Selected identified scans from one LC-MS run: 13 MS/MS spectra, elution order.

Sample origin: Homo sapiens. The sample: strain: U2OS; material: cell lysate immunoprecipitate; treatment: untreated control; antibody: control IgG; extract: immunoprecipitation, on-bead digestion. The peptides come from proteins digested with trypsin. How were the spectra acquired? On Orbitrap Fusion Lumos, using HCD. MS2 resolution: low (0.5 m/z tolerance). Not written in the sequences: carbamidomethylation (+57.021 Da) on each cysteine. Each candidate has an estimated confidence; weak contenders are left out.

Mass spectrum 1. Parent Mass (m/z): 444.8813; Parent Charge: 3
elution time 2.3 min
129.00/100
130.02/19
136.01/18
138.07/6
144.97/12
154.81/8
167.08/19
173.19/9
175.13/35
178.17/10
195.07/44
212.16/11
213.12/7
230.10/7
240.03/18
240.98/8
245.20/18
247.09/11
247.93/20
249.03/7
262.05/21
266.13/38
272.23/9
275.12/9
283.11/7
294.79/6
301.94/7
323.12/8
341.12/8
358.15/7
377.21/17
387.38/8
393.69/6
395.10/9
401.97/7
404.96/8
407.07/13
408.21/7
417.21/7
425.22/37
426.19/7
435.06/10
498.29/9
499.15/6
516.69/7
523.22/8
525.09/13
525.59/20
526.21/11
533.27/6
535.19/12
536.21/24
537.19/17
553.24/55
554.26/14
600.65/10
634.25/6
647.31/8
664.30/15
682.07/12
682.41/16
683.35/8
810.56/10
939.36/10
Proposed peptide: AGHQEKEQYSR [confident, 99%]
Precursor mass error: +0.2 ppm
Intensity explained: 46%
Source protein: Protein FAM76A (FAM76A, Q8TAV0)
Neutral mass: 1331.622 Da
Annotated peaks:
  129.00 b2
  136.01 imm Y
  175.13 y1
  262.05 y2 or b5²⁺
  266.13 b3
  377.21 b4-NH3
  425.22 y3
  426.19 y3 13C
  523.22 b5
  536.21 b9²⁺ or y4-NH3
  553.24 y4
  554.26 y4 13C
  634.25 b6-NH3
  664.30 y5-H2O
  682.41 y5
  683.35 y5 13C
  939.36 y7

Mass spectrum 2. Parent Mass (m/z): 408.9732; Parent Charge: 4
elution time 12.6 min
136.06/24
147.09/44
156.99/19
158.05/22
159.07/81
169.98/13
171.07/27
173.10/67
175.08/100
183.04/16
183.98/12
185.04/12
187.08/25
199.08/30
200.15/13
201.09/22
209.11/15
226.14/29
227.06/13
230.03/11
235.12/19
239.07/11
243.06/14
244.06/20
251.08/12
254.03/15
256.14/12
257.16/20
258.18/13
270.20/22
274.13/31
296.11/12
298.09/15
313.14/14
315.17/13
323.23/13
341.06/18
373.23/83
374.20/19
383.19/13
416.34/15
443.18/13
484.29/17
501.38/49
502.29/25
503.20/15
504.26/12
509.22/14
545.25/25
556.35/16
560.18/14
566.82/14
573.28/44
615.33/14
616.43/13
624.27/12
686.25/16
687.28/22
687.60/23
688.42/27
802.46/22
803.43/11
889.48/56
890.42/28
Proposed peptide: VSSINDKSDWKVVR [confident, 99%]
Precursor mass error: +0.4 ppm
Intensity explained: 43%
Source protein: Unconventional myosin-Ic (MYO1C, O00159)
Neutral mass: 1631.864 Da
Annotated peaks:
  158.05 y1-NH3
  159.07 imm W
  175.08 y1
  187.08 b2
  256.14 b3-H2O or y2-H2O
  257.16 y2-NH3
  274.13 y2 or b3
  373.23 y3
  374.20 y3 13C
  416.34 b8²⁺ or y10³⁺
  484.29 y4-NH3 or b5-NH3
  501.38 y4
  509.22 y8²⁺
  566.82 y9²⁺ or b10²⁺
  687.28 y5
  802.46 y6
  803.43 y6 13C
  889.48 y7
  890.42 y7 13C

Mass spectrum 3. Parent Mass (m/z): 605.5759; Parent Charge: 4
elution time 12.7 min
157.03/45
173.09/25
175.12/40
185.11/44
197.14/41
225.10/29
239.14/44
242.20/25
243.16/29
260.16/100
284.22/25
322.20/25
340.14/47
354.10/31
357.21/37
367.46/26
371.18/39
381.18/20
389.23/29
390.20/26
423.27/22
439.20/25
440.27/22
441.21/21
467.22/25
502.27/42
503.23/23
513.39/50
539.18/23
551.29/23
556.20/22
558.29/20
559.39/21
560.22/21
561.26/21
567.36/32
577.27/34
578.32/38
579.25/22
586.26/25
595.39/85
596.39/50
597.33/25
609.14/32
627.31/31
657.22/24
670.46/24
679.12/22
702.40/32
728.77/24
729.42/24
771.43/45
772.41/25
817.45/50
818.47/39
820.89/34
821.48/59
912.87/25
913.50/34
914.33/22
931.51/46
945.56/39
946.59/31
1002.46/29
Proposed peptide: KIDTHPSPSHSSTVKDSLIELK [confident, 99%]
Precursor mass error: -0.4 ppm
Intensity explained: 34%
Source protein: THO complex subunit 2 (THOC2, Q8NI27)
Neutral mass: 2418.274 Da
Annotated peaks:
  225.10 b2-NH3
  242.20 b2
  243.16 y2-NH3
  260.16 y2
  340.14 b3-NH3
  357.21 b3
  389.23 y3
  439.20 b8²⁺
  502.27 y4
  578.32 b5-NH3
  595.39 b5
  609.14 y17³⁺
  702.40 y6
  728.77 y13²⁺ or b14-H2O²⁺
  817.45 y7
  820.89 y15²⁺
  912.87 y17²⁺
  945.56 y8

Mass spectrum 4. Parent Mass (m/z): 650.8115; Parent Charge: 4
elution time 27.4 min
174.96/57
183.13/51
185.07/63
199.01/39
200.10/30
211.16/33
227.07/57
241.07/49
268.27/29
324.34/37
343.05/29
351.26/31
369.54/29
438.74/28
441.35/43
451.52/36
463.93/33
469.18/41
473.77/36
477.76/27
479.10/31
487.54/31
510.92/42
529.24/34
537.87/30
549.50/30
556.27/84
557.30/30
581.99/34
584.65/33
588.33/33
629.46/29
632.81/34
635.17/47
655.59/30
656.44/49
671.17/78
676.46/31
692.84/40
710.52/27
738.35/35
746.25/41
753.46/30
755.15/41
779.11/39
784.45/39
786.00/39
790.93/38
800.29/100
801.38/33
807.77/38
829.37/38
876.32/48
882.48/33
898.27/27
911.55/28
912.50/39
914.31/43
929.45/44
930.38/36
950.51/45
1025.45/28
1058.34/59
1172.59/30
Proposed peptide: YPESNRTPVKPSSVEEEDSFFR [confident, 99%]
Precursor mass error: -0.8 ppm
Intensity explained: 25%
Source protein: AF4/FMR2 family member 4 (AFF4, Q9UHB7)
Neutral mass: 2599.217 Da
Annotated peaks:
  174.96 y1
  469.18 y3
  556.27 y4
  557.30 y4 13C
  635.17 b11²⁺
  671.17 y5
  779.11 y13²⁺
  800.29 y6
  801.38 y6 13C
  929.45 y7
  1058.34 y8
  1172.59 b10

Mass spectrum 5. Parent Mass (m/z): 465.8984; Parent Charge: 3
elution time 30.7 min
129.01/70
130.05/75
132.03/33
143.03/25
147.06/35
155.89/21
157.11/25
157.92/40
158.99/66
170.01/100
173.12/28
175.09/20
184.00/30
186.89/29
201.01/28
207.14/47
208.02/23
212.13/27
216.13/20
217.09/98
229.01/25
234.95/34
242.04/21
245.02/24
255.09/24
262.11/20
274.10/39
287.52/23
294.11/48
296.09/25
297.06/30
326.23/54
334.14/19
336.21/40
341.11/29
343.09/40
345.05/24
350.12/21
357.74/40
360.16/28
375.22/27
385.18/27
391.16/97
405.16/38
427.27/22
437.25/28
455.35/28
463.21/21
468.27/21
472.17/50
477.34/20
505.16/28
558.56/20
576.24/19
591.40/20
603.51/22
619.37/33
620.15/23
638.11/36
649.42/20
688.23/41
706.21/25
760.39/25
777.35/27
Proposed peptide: WREFSANNPFK [confident, 99%]
Precursor mass error: +0.2 ppm
Intensity explained: 25%
Neutral mass: 1394.673 Da
Annotated peaks:
  129.01 y1-H2O
  147.06 y1
  158.99 imm W
  294.11 y2
  343.09 b2
  391.16 y3
  463.21 y8²⁺
  472.17 b3
  505.16 y4
  619.37 y5 or b4
  706.21 b5
  777.35 y7 or b6

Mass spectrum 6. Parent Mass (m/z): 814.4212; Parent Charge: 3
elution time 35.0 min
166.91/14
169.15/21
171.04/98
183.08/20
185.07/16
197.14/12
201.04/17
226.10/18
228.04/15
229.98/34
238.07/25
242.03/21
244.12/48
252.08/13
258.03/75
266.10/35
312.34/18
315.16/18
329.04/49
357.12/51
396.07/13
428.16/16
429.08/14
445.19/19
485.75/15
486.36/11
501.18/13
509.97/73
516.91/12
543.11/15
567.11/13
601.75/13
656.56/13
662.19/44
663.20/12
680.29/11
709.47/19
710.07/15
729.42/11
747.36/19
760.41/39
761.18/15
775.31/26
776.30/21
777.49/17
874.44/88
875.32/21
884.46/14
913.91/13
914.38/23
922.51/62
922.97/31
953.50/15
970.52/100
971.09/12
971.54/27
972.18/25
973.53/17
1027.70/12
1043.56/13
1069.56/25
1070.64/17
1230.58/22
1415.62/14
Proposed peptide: VAAPCVPPSNHELVPITTENAPK [confident, 99%]
Precursor mass error: -0.1 ppm
Intensity explained: 36%
Source protein: Tensin-1 (TNS1, Q9HBL0)
Neutral mass: 2440.242 Da
Annotated peaks:
  171.04 b2
  226.10 y2-H2O
  242.03 b3
  244.12 y2
  315.16 y3
  485.75 y9²⁺
  656.56 y12²⁺
  760.41 y7
  874.44 y16²⁺
  922.51 y17²⁺
  953.50 y9-NH3
  970.52 y9
  972.18 y18²⁺
  1069.56 y10
  1070.64 y10 13C

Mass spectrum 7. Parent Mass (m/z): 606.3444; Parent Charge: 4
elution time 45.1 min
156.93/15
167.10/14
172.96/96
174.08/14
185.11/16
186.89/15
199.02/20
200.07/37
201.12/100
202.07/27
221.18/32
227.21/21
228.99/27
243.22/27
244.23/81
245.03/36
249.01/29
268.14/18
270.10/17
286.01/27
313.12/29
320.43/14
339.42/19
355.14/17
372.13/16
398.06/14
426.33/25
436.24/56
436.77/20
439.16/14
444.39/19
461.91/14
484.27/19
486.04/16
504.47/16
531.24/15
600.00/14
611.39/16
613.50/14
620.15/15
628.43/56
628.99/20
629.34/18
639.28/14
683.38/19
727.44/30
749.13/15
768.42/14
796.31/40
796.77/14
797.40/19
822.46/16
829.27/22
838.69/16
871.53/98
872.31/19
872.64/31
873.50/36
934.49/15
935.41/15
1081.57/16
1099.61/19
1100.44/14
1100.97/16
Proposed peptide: AEATLKLLQAQGVEVPSKDSLPK [probable, 90%]
Precursor mass error: +0.2 ppm
Intensity explained: 38%
Source protein: Eukaryotic translation initiation factor 5B (EIF5B, O60841)
Neutral mass: 2421.348 Da
Annotated peaks:
  172.96 a2
  201.12 b2
  227.21 y2-NH3
  244.23 y2
  355.14 b4-H2O
  426.33 y4-H2O
  436.24 y8²⁺
  444.39 y4
  600.00 y11²⁺
  628.43 y12²⁺
  822.46 b8-H2O
  871.53 y8
  1099.61 y10
  1100.44 y10 13C

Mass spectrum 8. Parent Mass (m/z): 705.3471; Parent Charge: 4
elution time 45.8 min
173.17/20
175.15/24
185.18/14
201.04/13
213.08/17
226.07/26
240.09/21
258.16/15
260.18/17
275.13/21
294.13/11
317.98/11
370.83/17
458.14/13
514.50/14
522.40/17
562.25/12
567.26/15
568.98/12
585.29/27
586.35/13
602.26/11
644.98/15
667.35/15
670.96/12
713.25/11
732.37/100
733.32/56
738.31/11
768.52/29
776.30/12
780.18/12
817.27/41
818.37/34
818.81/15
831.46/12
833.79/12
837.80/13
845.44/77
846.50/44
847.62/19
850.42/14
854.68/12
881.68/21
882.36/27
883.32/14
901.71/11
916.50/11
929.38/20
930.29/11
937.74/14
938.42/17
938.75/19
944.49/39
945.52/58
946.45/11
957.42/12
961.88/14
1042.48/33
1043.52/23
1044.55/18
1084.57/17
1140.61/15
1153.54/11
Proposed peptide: RLEDAFIVISDSDGEEPKEENGLQK [confident, 99%]
Precursor mass error: -2.7 ppm
Intensity explained: 47%
Source protein: BRCA1-A complex subunit RAP80 (UIMC1, Q96RL1)
Neutral mass: 2817.359 Da
Annotated peaks:
  275.13 y2
  567.26 b5-H2O
  585.29 b5
  586.35 b5 13C
  732.37 b6
  733.32 b6 13C
  817.27 y7
  837.80 y15²⁺
  845.44 b7
  846.50 b7 13C
  881.68 y16²⁺
  916.50 a8
  938.42 y17²⁺
  944.49 b8
  945.52 y8
  946.45 y8 13C
  1042.48 y9
  1043.52 y9 13C
  1153.54 y10-H2O or y21²⁺

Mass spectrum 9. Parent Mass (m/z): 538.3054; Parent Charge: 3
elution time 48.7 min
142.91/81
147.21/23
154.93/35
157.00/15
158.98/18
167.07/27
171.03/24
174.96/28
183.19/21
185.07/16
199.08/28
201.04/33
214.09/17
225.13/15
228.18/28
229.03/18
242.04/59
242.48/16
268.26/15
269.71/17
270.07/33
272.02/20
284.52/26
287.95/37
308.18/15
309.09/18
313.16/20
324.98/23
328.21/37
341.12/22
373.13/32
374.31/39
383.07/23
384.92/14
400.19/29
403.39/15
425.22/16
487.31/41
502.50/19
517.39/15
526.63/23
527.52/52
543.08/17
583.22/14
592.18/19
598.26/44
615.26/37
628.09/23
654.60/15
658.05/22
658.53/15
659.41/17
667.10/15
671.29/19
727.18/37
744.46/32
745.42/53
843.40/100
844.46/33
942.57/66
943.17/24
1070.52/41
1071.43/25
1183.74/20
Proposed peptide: AAESALQVVEKLQAR [confident, 99%]
Precursor mass error: -0.0 ppm
Intensity explained: 39%
Source protein: Elongin-A (ELOA, Q14241)
Neutral mass: 1611.894 Da
Annotated peaks:
  142.91 b2
  157.00 y1-H2O
  174.96 y1
  272.02 b3
  308.18 y5²⁺
  341.12 b4-H2O
  374.31 y3
  487.31 y4
  543.08 b6
  592.18 y10²⁺
  615.26 y5
  628.09 y11²⁺
  671.29 b7 or y12²⁺
  744.46 y6
  843.40 y7
  844.46 y7 13C
  942.57 y8
  1070.52 y9
  1071.43 y9 13C
  1183.74 y10

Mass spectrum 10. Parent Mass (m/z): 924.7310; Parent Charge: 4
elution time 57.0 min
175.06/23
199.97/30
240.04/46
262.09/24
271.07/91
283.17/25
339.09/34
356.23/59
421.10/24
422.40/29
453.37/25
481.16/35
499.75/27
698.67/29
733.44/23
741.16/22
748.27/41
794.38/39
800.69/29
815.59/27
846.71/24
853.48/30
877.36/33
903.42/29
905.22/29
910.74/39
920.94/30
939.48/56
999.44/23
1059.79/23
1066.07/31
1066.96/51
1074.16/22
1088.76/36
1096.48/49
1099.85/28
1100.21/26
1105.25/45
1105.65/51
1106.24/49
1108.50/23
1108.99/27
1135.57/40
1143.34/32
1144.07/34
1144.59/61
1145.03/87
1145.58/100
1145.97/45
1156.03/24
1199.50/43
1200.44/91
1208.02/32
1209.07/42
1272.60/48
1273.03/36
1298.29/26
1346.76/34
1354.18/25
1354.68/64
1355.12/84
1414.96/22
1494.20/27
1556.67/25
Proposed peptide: GVNIGGAGSYIYEKPLAEGPQVTGPIEVPAARAEER [probable, 90%]
Precursor mass error: -0.2 ppm
Intensity explained: 22%
Source protein: Cysteine-rich protein 2 (CRIP2, P52943)
Neutral mass: 3694.895 Da
Annotated peaks:
  175.06 y1
  271.07 b3
  499.75 y9²⁺
  903.42 y25³⁺
  910.74 b18²⁺ or y17²⁺
  1066.96 y30³⁺
  1088.76 b33³⁺
  1105.25 y32³⁺
  1144.59 y22²⁺
  1208.02 y23²⁺
  1272.60 y24²⁺
  1354.68 y25²⁺

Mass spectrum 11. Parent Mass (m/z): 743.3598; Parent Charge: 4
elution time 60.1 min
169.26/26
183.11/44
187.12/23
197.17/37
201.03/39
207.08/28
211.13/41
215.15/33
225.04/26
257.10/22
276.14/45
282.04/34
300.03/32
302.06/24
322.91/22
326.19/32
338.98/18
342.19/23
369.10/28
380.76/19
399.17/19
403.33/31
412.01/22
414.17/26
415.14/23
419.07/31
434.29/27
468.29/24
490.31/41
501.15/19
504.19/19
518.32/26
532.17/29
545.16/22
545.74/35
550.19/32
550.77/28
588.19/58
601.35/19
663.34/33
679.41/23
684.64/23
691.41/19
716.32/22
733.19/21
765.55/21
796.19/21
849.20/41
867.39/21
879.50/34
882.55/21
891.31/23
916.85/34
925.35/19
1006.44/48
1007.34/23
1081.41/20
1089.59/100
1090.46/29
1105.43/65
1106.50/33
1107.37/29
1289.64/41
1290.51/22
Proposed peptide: VPLAHPEDMDPSDNYAEPIDTIFKQK [probable, 90%]
Precursor mass error: -0.5 ppm
Intensity explained: 28%
Source protein: Rho GTPase-activating protein 5 (ARHGAP5, Q13017)
Neutral mass: 2969.410 Da
Annotated peaks:
  197.17 b2
  257.10 y2-H2O
  282.04 a3
  403.33 y3
  518.32 b5
  550.19 y4
  663.34 y5
  879.50 y7
  1089.59 y9
  1090.46 y9 13C
  1105.43 b10
  1106.50 b10 13C
  1289.64 y11
  1290.51 y11 13C

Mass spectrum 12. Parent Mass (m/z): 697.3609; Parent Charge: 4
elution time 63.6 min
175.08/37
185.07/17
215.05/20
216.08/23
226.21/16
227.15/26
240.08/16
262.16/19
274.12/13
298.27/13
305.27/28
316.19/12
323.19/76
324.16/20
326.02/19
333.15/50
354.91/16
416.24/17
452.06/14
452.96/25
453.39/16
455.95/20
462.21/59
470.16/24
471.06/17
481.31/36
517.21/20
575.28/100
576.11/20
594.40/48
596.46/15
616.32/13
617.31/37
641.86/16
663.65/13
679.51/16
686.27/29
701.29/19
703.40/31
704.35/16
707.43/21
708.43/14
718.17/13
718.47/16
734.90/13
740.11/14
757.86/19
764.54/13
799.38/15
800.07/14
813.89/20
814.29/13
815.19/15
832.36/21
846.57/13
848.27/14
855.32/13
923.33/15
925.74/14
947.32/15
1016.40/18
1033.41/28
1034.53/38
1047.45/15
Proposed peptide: ANHFFTVTDPRNILLTNEQLESAR [confident, 99%]
Precursor mass error: -0.1 ppm
Intensity explained: 45%
Source protein: Sideroflexin-1 (SFXN1, Q9H9B4)
Neutral mass: 2785.414 Da
Annotated peaks:
  175.08 y1
  323.19 b3
  333.15 y3
  462.21 y4
  470.16 b4
  517.21 b9²⁺
  575.28 y5
  576.11 y5 13C
  617.31 b5
  686.27 y6-NH3
  701.29 b6-NH3 or b12²⁺
  703.40 y6
  704.35 y6 13C
  757.86 b13²⁺
  799.38 b7-H2O
  813.89 b14²⁺
  832.36 y7
  1016.40 b9-NH3
  1033.41 b9
  1047.45 y9

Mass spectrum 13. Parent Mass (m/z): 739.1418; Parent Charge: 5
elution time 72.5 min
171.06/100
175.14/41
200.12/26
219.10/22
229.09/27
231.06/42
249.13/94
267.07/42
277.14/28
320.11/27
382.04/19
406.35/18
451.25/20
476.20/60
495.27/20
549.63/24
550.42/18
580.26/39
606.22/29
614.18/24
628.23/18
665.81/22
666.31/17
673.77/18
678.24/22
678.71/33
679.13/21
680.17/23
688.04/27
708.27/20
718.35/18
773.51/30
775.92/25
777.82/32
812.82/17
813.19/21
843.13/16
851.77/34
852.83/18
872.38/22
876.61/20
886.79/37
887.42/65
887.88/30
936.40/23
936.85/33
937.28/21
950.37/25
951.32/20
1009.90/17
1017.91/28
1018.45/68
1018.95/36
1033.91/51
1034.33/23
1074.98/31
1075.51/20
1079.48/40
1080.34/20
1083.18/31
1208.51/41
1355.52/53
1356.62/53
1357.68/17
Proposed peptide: AVEFFGDEHMDEHLYVAFAKFEENQKEFER [confident, 99%]
Precursor mass error: +0.0 ppm
Intensity explained: 35%
Source protein: Crooked neck-like protein 1 (CRNKL1, Q9BZJ0)
Neutral mass: 3690.673 Da
Annotated peaks:
  171.06 b2
  175.14 y1
  451.25 y3
  580.26 y4
  678.24 y10²⁺
  708.27 y5
  777.82 y12²⁺
  887.42 y21³⁺ or y14²⁺
  936.85 y15²⁺
  950.37 y7
  1018.45 y16²⁺
  1074.98 y17²⁺
  1079.48 y8
  1080.34 y8 13C
  1208.51 y9
  1355.52 y10
  1356.62 y10 13C